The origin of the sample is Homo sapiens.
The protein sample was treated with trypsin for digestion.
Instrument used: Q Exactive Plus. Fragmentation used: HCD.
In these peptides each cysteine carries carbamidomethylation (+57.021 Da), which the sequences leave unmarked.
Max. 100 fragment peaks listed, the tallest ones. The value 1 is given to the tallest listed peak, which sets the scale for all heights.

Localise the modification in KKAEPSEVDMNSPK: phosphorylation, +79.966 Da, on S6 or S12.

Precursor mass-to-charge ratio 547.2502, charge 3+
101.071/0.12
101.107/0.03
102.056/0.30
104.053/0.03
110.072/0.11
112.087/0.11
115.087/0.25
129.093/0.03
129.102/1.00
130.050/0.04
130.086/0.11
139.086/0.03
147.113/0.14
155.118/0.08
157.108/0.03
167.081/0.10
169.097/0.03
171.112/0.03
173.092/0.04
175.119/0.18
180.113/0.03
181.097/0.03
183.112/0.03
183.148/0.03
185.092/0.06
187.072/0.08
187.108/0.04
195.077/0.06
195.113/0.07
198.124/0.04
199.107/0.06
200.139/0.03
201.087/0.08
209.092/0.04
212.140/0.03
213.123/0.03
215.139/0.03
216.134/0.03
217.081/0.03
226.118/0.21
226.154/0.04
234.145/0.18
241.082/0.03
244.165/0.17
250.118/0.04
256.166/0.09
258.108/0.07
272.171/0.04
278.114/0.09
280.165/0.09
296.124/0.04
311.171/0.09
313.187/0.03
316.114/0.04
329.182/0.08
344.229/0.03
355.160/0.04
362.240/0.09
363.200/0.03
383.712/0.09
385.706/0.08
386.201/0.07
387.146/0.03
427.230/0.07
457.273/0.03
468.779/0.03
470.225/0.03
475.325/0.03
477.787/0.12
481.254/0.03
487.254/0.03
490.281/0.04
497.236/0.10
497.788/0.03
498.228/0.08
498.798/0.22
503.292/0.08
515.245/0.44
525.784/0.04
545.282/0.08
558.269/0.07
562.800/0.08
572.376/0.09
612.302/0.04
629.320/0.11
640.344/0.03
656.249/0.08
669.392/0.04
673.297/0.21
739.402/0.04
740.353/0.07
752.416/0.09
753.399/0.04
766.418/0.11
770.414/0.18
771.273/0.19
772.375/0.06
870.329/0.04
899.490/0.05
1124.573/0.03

It sits on S12: KKAEPSEVDMNS(ph)PK. A modification at S12 accounts for b7^2 at 385.706, b7 at 770.414 and y6 at 771.273, whereas one at S6 does not.

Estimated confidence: high
Interpreted peaks: 147.113 (y1), 244.165 (y2), 656.249 (y5), 771.273 (y6), 870.329 (y7), 129.102 (b2^2), 457.273 (b4), 770.414 (b7), 385.706 (b7^2), 558.269 (b10^2), 130.086 (y1-NH3), 226.154 (y2-H2O), 313.187 (y3-H3PO4), 427.230 (y4-H3PO4), 673.297 (y6-H3PO4), 772.375 (y7-H3PO4), 101.107 (a1), 311.171 (internal KAE-H2O), 329.182 (internal KAE), 102.056 (imm. E), 104.053 (imm. M)